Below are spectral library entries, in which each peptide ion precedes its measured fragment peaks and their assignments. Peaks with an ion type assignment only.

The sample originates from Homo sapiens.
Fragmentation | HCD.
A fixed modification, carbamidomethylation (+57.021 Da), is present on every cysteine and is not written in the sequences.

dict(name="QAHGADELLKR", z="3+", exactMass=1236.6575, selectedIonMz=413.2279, ms2={110.072: (494, "Imm-H"), 129.066: (84, "GA internal"), 158.093: (50, "y1-NH3"), 160.079: (45, "b3-H2O++"), 172.109: (102, "a2"), 175.119: (696, "y1"), 182.093: (134, "b2-H2O"), 183.077: (48, "b2-NH3"), 187.071: (65, "AD internal"), 188.590: (58, "b4-H2O++"), 195.088: (80, "HG internal"), 208.653: (83, "y3++"), 209.105: (39, "AH internal"), 245.077: (50, "DE internal"), 265.195: (160, "y4++"), 266.125: (51, "AHG internal"), 281.622: (204, "b6-H2O++"), 286.187: (87, "y2-NH3"), 303.214: (544, "y2"), 319.152: (60, "b3-H2O"), 320.135: (193, "b3-NH3"), 320.711: (329, "y5-H2O++"), 329.716: (172, "y5++"), 346.144: (79, "b7-H2O++"), 346.862: (331, "y9+++"), 370.541: (43, "y10+++"), 370.875: (44, "y10+++ 13C"), 373.136: (45, "GADE internal"), 376.172: (61, "b4-H2O"), 377.158: (102, "b4-NH3"), 381.152: (200, "HGAD internal"), 387.230: (100, "y6++"), 399.273: (51, "y3-NH3"), 407.223: (408, "precursor-H2O+++"), 407.554: (713, "precursor-NH3+++"), 416.298: (1000, "y3"), 422.748: (59, "y7++"), 447.208: (51, "b5-H2O"), 448.192: (153, "b5-NH3"), 451.258: (292, "y8++"), 519.788: (386, "y9++"), 529.383: (330, "y4"), 562.240: (148, "b6-H2O"), 563.221: (420, "b6-NH3"), 658.425: (166, "y5"), 691.281: (125, "b7-H2O"), 692.266: (360, "b7-NH3"), 709.283: (87, "b7"), 773.455: (130, "y6"), 805.354: (50, "b8-NH3"), 844.490: (53, "y7"), 901.509: (229, "y8")})
Reliability: 0.99

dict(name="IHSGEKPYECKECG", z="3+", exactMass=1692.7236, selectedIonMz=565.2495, ms2={110.072: (689, "Imm-H"), 136.076: (46, "Imm-Y"), 145.061: (51, "SG internal"), 187.072: (15, "GE internal"), 218.060: (14, "y2-H2O"), 223.157: (218, "a2"), 225.099: (188, "HS internal"), 233.129: (229, "PY-CO internal"), 240.135: (221, "EK-H2O internal"), 251.151: (1000, "b2"), 256.092: (17, "SGE-H2O internal"), 258.146: (18, "EK internal"), 261.125: (100, "PY internal"), 274.105: (67, "SGE internal"), 293.115: (24, "YE internal"), 297.157: (18, "GEK-H2O internal"), 315.169: (13, "GEK internal"), 320.173: (71, "b3-H2O"), 338.185: (77, "b3"), 347.103: (54, "y3-H2O"), 366.197: (13, "b7-H2O++"), 377.192: (13, "b4-H2O"), 390.168: (136, "PYE internal"), 402.199: (19, "SGEK internal"), 411.164: (77, "HSGE internal"), 418.178: (54, "ECK internal"), 506.240: (25, "b5-H2O"), 521.706: (116, "y8++"), 524.248: (52, "b5"), 527.557: (127, "y13+++"), 527.891: (157, "y13+++ 13C"), 559.244: (21, "precursor-H2O+++"), 559.583: (24, "precursor-H2O+++ 13C"), 585.754: (92, "y9++"), 634.336: (19, "b6-H2O"), 653.242: (229, "y5"), 678.787: (17, "y11++"), 679.290: (21, "y11++ 13C"), 722.302: (271, "y12++"), 764.276: (63, "y6-H2O"), 782.286: (236, "y6"), 945.347: (184, "y7"), 1024.398: (74, "y8-H2O"), 1025.382: (67, "y8-NH3"), 1042.402: (745, "y8")})
Reliability: 0.85
Could also be: LHSGEKPYECKECG 0.10

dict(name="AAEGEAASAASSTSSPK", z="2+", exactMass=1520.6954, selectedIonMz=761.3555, ms2={102.055: (597, "Imm-E"), 115.087: (671, "a2"), 129.102: (293, "y1-H2O"), 141.066: (70, "AS-H2O internal"), 143.081: (829, "b2"), 147.113: (73, "y1"), 157.097: (84, "SP-CO internal"), 159.076: (73, "AS internal"), 169.061: (109, "EG-H2O internal"), 173.092: (545, "AE-CO internal"), 185.091: (117, "SP internal"), 187.071: (485, "EG internal"), 201.086: (488, "AE internal"), 212.103: (421, "AAS-H2O internal"), 226.155: (269, "y2-H2O"), 230.113: (252, "AAS internal"), 240.097: (81, "AEG-H2O internal"), 244.166: (491, "y2"), 254.112: (78, "b3-H2O"), 258.108: (623, "AEG internal"), 272.123: (314, "b3"), 301.150: (124, "a4"), 329.145: (416, "b4"), 331.198: (326, "y3"), 387.150: (279, "AEGE internal"), 418.230: (100, "y4"), 440.178: (136, "b5-H2O"), 458.187: (134, "b5"), 519.278: (262, "y5"), 529.225: (84, "b6"), 606.304: (113, "y6"), 693.338: (438, "y7"), 764.381: (516, "y8"), 835.418: (651, "y9"), 922.447: (1000, "y10"), 993.486: (802, "y11"), 1064.519: (586, "y12"), 1193.575: (95, "y13"), 1250.578: (286, "y14")})
Reliability: 0.99